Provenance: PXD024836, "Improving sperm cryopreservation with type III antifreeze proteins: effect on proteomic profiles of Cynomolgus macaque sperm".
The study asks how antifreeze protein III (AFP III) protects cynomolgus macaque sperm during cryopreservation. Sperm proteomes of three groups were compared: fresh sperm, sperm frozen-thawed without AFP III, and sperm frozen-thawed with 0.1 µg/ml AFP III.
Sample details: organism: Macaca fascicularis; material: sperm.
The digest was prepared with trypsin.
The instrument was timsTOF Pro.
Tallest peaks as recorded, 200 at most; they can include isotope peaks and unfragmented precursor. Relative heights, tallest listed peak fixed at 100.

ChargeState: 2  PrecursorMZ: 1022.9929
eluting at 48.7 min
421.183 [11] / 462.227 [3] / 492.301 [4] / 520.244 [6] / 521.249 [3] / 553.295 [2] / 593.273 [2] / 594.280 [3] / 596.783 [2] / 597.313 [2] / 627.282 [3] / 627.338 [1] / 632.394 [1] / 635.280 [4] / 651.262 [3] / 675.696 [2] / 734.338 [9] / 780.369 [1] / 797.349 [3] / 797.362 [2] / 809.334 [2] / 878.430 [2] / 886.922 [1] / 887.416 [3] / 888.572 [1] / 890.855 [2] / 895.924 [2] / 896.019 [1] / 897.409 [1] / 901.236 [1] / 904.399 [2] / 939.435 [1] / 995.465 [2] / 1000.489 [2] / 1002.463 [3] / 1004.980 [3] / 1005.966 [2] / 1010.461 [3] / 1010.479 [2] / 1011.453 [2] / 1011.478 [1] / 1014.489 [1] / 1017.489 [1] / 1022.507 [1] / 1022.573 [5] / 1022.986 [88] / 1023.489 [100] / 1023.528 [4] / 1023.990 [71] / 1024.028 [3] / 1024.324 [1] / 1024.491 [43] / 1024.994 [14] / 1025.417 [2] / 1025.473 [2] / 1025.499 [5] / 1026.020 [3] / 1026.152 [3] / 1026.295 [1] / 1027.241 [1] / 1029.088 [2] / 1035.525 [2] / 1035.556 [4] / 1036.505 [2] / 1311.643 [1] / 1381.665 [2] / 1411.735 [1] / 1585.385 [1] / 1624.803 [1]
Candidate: IC[Carbamidomethyl]FVDVSTLNVEDKDYK
Reliability: likely, 70%
Not ruled out: another sequence or form (long shot, 30%)
Precursor neutral mass: 2043.971 Da
Interpreted peaks:
553.30	y4
797.36	y6
1010.48	y8
1311.64	y11
1624.80	y14
421.18	b3
635.28	b5
734.34	b6
1035.53	b9
878.43	y7-H2O
1017.49	b9-H2O
1014.49	precursor-NH3 2+
1011.48	y8 isotope